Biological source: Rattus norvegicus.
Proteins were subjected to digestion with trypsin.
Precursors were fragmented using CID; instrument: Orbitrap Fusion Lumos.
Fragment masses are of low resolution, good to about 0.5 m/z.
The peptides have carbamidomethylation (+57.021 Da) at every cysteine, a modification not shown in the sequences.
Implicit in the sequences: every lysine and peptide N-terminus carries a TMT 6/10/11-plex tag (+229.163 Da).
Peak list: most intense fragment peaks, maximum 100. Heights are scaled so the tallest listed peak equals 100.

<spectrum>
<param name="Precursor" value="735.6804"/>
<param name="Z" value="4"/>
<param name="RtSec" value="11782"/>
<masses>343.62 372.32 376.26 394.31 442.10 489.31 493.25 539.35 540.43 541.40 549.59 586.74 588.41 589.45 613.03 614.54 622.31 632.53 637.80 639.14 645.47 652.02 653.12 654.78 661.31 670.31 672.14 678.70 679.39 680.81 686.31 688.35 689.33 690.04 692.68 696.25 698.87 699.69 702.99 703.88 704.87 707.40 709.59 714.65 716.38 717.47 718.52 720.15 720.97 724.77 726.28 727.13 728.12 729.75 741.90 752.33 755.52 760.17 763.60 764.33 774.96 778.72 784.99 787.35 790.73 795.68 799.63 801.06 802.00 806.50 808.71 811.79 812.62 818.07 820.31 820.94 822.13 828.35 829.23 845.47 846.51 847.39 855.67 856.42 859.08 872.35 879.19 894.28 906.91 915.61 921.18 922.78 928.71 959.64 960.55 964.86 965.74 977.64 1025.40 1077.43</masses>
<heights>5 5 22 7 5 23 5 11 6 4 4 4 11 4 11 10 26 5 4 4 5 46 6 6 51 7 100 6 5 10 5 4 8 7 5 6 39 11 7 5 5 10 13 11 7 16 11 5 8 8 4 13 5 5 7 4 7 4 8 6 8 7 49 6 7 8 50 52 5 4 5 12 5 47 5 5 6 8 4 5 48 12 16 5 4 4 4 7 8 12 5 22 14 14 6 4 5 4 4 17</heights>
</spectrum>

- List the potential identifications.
  KVTPTIEDPSIFGHIEEVLK (confidence 99%)

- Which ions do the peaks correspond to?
  672.14 → b8 2+
661.31 → b14 3+
799.63 → y12 2+
784.99 → b17 3+
846.51 → y5
818.07 → b18 3+
489.31 → y2
922.78 → b13 2+
376.26 → y1
1077.43 → y17 2+
855.67 → b19 3+
717.47 → y4
959.64 → y6
847.39 → y5 isotope
588.41 → y3
707.40 → y10 2+
614.54 → b7 2+
960.55 → y6 isotope
589.45 → y3 isotope

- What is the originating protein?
  Acyl-CoA synthetase short-chain family member 3, mitochondrial (Acss3, A0A0G2K047), residues 661 to 680.

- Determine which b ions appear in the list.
  b7, b8, b13, b14, b17, b18 and b19.

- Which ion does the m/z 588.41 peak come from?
  The signal at m/z 588.41 is annotated y3: the last 3 residues (VLK), charge 1+.